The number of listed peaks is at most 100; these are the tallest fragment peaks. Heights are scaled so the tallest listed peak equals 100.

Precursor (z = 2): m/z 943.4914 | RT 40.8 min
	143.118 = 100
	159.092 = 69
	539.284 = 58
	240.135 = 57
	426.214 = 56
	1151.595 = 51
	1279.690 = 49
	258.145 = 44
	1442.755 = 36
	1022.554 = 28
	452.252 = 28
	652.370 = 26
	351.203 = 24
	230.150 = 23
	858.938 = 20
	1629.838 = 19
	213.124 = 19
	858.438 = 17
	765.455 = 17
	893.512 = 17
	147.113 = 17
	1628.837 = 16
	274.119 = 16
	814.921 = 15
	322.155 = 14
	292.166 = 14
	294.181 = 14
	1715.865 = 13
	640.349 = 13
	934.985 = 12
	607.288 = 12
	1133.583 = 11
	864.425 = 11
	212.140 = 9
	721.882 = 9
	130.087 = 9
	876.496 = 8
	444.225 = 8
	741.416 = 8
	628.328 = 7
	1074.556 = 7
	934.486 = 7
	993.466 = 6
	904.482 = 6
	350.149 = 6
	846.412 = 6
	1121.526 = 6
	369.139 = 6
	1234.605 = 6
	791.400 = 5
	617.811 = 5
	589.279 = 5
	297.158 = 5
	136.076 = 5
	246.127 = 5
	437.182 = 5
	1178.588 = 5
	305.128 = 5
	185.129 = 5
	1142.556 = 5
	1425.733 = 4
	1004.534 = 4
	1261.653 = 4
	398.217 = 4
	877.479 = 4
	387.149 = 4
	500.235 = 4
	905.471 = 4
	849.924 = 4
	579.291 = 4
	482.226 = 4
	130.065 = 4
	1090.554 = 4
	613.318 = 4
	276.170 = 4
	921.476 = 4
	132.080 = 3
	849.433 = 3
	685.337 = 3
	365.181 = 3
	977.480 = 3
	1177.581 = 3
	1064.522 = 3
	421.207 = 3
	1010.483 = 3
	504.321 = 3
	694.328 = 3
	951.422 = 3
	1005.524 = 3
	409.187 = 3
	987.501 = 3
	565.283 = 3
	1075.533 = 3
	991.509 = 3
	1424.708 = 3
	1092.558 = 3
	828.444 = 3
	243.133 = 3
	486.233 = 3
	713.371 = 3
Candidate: [Carbamidomethyl]-ISWYKEEQLLSTGFK, very likely
Molecular formula: C88H132N20O26
Calculated mass: 1884.9622 Da
Precursor error: +3.2 ppm
Matched intensity: 84%
Precursor neutral mass: 1884.968 Da
What each peak is:
130.09	y1-NH3
136.08	Imm-Y
143.12	a1
147.11	y1
159.09	Imm-W
230.15	a2
240.14	b2-H2O
258.15	b2
274.12	int SW
276.17	y2-H2O
292.17	int YK
294.18	y2
322.16	int WY-CO
350.15	int WY
351.20	y3
369.14	int EEQ-H2O
387.15	int EEQ
421.21	int YKE
426.21	b3-H2O
437.18	int SWY
444.23	b3
452.25	y4
500.24	int EEQL
539.28	y5
579.29	a4
589.28	b4-H2O
607.29	b4
617.81	b9++
640.35	y11++
652.37	y6
713.37	y12-NH3++
721.88	y12++
765.46	y7
814.92	y13++
846.41	b6-H2O
849.43	y14-H2O++
849.92	y14-NH3++
858.44	y14++
858.94	y14++ 13C
864.43	b6
893.51	y8
934.49	precursor-H2O++
934.99	precursor-NH3++
993.47	b7
1004.53	y9-H2O
1005.52	y9-NH3
1022.55	y9
1121.53	b8
1133.58	y10-H2O
1151.60	y10
1234.61	b9
1279.69	y11
1425.73	y12-NH3
1442.76	y12
1628.84	y13
1629.84	y13 13C
1715.87	y14

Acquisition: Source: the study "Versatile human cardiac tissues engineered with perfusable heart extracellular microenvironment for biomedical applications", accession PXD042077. Taxonomy: Sus scrofa domesticus. Conditions of this sample: material: decellularized heart extracellular matrix hydrogel. Protein digestion was performed with trypsin. MS2 spectra: HCD, acquired on Q Exactive HF.